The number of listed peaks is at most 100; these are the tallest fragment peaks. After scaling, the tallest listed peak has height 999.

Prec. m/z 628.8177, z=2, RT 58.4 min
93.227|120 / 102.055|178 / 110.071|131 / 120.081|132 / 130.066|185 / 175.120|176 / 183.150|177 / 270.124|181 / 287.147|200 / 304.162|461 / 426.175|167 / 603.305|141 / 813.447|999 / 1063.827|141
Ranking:
- QWEPLLADER (low)
- QWEPILADER (low)
Neutral mass: 1255.621 Da
Peak identities for the leading candidate: 102.055: imm. E | 175.120: y1 | 287.147: a2 | 304.162: y2 | 426.175: b3-H2O | 603.305: y5 | 813.447: y7

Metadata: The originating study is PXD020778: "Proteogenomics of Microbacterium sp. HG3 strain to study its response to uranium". The sample was taken from Microbacterium sp. Sample conditions: strain: HG3. The enzyme used for digestion was trypsin. The mass spectrometer was Q Exactive HF.